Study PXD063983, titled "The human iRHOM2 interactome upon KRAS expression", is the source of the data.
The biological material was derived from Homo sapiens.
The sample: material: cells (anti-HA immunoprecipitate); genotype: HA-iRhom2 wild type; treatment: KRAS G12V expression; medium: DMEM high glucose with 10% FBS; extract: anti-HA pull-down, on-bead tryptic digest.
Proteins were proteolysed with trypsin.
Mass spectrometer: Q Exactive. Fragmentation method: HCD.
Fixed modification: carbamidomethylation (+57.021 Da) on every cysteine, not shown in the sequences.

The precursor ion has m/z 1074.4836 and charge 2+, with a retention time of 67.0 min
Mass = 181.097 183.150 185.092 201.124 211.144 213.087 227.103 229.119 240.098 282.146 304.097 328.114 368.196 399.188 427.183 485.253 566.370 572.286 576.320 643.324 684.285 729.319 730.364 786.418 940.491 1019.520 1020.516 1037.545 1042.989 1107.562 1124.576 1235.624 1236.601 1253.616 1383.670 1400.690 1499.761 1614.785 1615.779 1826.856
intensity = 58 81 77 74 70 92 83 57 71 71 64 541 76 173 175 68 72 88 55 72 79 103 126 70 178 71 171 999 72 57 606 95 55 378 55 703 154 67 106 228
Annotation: 485.253: y3 +YFR | 572.286: y4 +S | 643.324: y5 +A | 940.491: y8 +PLS | 1037.545: y9 +P | 1124.576: y10 +S | 1253.616: y11 +E | 1400.690: y12 +F | 1499.761: y13 +V | 1614.785: y14 +D | 1826.856: y16 +PD | 1020.516: y9-NH3 | 1107.562: y10-NH3 | 1235.624: y11-H2O | 1236.601: y11-NH3 | 1383.670: y12-NH3 | 304.097: b3-H2O | 684.285: b7-CH4SO | 183.150: int PL-CO | 185.092: int SP | 201.124: int LS | 211.144: int PL | 213.087: int PD | 282.146: int SPP | 328.114: int PDD | 427.183: int PDDV | 1615.779: y14+i
Match: SSM(+15.99)PDDVFESPPLSASYFR
Chance of being right: 99%
Formula: C95H138N22O33S
Theoretical neutral mass: 2146.9517 Da
Share of listed intensity explained: 83%
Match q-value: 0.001
Precursor neutral mass: 2146.953 Da
Specificity: one end was not made by the enzyme